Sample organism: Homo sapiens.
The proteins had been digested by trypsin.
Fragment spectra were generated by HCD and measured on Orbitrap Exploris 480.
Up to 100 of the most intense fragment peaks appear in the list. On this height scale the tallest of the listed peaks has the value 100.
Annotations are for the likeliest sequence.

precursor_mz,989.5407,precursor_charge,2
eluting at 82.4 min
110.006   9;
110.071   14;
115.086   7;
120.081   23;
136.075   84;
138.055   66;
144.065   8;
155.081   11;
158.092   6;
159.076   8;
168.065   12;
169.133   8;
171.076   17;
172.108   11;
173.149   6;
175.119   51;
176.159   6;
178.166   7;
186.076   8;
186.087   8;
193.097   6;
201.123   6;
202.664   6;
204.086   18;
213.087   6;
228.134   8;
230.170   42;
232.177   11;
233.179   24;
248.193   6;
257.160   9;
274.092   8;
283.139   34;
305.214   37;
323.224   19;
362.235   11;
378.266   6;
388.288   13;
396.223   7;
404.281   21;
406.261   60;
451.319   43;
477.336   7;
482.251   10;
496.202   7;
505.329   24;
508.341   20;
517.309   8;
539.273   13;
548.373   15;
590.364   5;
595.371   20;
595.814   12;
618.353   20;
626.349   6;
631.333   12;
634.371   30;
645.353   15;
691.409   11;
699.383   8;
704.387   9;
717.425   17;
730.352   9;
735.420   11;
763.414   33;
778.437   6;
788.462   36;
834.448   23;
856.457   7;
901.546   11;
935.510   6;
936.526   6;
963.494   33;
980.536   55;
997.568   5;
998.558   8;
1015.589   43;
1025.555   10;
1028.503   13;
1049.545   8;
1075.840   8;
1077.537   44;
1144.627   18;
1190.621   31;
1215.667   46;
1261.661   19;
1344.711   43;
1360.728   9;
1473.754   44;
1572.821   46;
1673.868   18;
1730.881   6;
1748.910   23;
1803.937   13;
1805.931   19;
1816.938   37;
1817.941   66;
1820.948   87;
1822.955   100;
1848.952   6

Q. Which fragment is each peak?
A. 158.092 is y1-17; 175.119 is y1; 257.160 is y2-17; 305.214 is cleaved tag; 378.266 is a1; 406.261 is b1; 477.336 is a2; 505.329 is b2; 517.309 is y5; 618.353 is y6; 634.371 is b3; 717.425 is y7; 735.420 is a4; 763.414 is b4; 788.462 is y8; 834.448 is b5; 901.546 is y9; 963.494 is b6; 980.536 is p-18^2; 998.558 is y10-17; 1015.589 is y10; 1049.545 is a7; 1077.537 is b7; 1144.627 is y11; 1190.621 is b8; 1215.667 is y12; 1261.661 is b9; 1344.711 is y13; 1360.728 is b10; 1473.754 is y14; 1572.821 is y15

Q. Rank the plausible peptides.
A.
- [TMTpro]-TVEEAENIAVTSGVVR, 99%

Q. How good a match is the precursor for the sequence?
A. The calculated m/z equals 989.5424; accordingly, the error equals -1.8 ppm.

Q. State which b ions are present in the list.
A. b1, b2, b3, b4, b5, b6, b7, b8, b9 and b10.